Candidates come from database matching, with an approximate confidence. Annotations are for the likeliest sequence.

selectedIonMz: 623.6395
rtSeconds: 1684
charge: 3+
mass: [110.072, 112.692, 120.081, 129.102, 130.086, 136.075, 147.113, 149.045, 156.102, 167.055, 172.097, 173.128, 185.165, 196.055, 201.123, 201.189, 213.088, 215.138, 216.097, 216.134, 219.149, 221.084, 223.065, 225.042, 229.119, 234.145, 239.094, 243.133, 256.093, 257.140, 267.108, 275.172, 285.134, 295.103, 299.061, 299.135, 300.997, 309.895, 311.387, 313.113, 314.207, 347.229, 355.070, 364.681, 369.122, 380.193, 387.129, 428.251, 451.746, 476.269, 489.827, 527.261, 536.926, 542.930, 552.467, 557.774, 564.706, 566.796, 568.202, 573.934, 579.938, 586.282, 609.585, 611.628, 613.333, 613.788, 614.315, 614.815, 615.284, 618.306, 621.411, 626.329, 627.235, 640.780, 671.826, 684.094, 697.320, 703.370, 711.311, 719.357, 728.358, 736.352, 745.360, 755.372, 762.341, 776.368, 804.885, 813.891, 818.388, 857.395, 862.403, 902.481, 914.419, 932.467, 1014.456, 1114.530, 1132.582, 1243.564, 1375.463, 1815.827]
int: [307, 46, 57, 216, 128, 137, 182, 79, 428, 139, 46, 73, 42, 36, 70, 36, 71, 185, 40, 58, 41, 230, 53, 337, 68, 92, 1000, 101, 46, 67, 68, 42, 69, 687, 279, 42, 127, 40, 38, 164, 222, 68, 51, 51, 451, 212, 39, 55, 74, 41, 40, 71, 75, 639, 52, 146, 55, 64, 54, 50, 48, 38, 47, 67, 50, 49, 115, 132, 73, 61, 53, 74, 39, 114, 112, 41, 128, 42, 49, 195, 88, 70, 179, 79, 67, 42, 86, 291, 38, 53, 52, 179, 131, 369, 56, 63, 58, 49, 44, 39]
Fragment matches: 110.07 Imm-H; 120.08 Imm-F; 129.10 y1-H2O; 130.09 y1-NH3; 147.11 y1; 215.14 a2; 216.13 y2-H2O; 234.15 y2; 243.13 b2; 347.23 y3; 364.68 y6^2+; 380.19 b3; 476.27 y4; 527.26 b4; 542.93 y13^3+; 557.77 y9^2+; 613.33 y5; 613.79 y10-NH3^2+; 626.33 b5; 671.83 y11^2+; 697.32 b11^2+; 728.36 y6; 736.35 y12-H2O^2+; 745.36 y12^2+; 755.37 b6; 804.89 y13-H2O^2+; 813.89 y13^2+; 818.39 b13^2+; 857.40 y7; 914.42 y8; 1114.53 y9; 1243.56 y10
First choice: LEHFVEK[Lactyl]GEDHELSK
Match probability: 0.90
Formula: C82H125N21O29
Theoretical neutral mass: 1867.8952 Da
Mass error: +0.8 ppm
Intensity explained: 34%
Bond coverage: 13 of 14
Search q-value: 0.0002
Neutral mass: 1867.897 Da

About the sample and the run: Taxonomy: Frankliniella sp. BIOUG14947-G11. Experimental condition: material: whole insect; extract: anti-lactyllysine immunoaffinity enrichment. The sample was digested using trypsin. These are HCD spectra acquired on Q Exactive HF.